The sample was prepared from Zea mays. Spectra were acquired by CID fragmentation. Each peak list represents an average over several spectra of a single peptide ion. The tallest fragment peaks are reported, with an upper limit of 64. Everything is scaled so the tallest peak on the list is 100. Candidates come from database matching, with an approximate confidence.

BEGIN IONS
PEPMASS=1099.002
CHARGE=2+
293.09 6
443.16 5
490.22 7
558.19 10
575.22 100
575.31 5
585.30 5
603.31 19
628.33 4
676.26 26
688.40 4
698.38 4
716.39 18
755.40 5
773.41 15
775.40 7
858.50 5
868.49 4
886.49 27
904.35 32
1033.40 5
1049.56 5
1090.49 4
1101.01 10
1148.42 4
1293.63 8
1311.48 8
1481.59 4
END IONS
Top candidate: TGMSLIIGIYDEPMTPGQC(cam)N (0.99)
Molecular formula: C93H149N23O32S3 | Intensity explained: 93% | Backbone bonds with an ion: 11 of 19 | Protein: Profilin-5 (PRO5, Q9FR39) | Location: 97-116
Explained peaks: 575.22 = y5; 904.35 = y8; 886.49 = b9; 676.26 = y6; 603.31 = b6; 716.39 = b7; 773.41 = b8; 558.19 = y5-NH3; 1311.48 = y11; 1293.63 = b12; 490.22 = b5; 293.09 = y2; 585.30 = b6-H2O; 1033.40 = y9; 575.31 = a6; 1049.56 = b10; 755.40 = b8-H2O; 443.16 = int(PGQC(cam)); 858.50 = a9; 698.38 = b7-H2O; 1148.42 = y10; 868.49 = b9-H2O; 688.40 = a7; 1481.59 = y13